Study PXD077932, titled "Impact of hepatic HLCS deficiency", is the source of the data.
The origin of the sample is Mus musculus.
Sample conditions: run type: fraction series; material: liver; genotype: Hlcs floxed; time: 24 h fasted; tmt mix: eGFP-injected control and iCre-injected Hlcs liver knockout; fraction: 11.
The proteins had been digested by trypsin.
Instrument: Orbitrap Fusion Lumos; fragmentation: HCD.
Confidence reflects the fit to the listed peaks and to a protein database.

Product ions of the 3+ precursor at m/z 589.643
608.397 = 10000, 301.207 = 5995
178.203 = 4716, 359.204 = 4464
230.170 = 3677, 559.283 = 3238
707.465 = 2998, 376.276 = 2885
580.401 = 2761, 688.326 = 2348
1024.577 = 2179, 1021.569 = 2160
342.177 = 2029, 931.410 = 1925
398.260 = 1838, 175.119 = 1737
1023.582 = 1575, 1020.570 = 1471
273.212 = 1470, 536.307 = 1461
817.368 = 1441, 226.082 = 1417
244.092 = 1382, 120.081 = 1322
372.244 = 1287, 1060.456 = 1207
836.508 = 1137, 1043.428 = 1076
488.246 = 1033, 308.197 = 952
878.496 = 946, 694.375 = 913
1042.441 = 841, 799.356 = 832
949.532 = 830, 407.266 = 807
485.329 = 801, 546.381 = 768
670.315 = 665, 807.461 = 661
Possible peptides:
  [TMT6plex]-APPLVENEEAEPSR (confidence 99%)
Modifications: a TMT 6/10/11-plex tag on the N-terminus
Chemical formula: C73[13C]4H124N19[15N]O27
Explained intensity: 72%
Bond coverage: 11 of 13
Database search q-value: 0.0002
Taxon: Mus musculus
Precursor neutral mass: 1765.907 Da
Residues whose order the peaks leave open: P3-L4, P12-S13
Peak labels: 175.119 = y1, 226.082 = internal EN-H2O, 230.170 = intact tag, 244.092 = internal EN, 273.212 = a1, 301.207 = b1, 308.197 = internal PPL, 342.177 = y3-NH3, 359.204 = y3, 398.260 = b2, 407.266 = internal PPLV, 488.246 = y4, 536.307 = internal PPLVE, 559.283 = y5, 580.401 = a4, 608.397 = b4, 670.315 = y6-H2O, 688.326 = y6, 707.465 = b5, 799.356 = y7-H2O, 817.368 = y7, 836.508 = b6, 931.410 = y8, 1042.441 = y9-H2O, 1043.428 = y9-NH3, 1060.456 = y9